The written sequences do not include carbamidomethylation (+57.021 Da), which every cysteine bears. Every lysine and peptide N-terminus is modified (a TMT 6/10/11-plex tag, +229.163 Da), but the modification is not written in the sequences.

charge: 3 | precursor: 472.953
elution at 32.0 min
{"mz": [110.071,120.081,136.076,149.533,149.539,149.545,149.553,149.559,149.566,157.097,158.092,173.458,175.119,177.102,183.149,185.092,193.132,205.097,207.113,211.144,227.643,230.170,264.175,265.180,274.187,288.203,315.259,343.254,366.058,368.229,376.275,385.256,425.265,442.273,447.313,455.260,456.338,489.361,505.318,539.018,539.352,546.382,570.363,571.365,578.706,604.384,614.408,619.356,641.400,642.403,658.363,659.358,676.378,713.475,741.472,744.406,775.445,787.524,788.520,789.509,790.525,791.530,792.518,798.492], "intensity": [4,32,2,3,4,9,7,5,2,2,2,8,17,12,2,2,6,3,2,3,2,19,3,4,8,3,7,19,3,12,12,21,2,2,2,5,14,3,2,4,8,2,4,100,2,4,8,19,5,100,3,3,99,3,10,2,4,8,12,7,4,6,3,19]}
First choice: LIDAVGFSPLR
Probability correct: 99%
Calculated monoisotopic mass: 1415.8339 Da
Cleavages seen: 9 of 10
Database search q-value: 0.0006
Observed mass: 1415.837 Da
Ion assignments: 120.081 = immonium F | 157.097 = internal VG | 158.092 = y1-NH3 | 175.119 = y1 | 177.102 = internal GF-CO | 183.149 = internal PL-CO | 185.092 = internal SP | 193.132 = y3++ | 205.097 = internal GF | 211.144 = internal PL | 227.643 = y4-H2O++ | 230.170 = cleaved tag | 288.203 = y2 | 315.259 = a1 | 343.254 = b1 | 368.229 = y3-NH3 | 385.256 = y3 | 455.260 = y4-NH3 | 456.338 = b2 | 571.365 = b3 | 614.408 = a4 | 619.356 = y5 | 642.403 = b4 | 658.363 = y6-H2O | 659.358 = y6-NH3 | 676.378 = y6 | 713.475 = a5 | 741.472 = b5 | 775.445 = y7 | 798.492 = b6

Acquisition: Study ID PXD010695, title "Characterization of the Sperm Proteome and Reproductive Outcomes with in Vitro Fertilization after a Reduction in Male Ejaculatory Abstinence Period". The analysed material came from Homo sapiens. Experimental condition: material: sperm from semen; clinical group: normal. Proteins were digested with trypsin. Mass spectrometer Orbitrap Fusion, fragmentation HCD.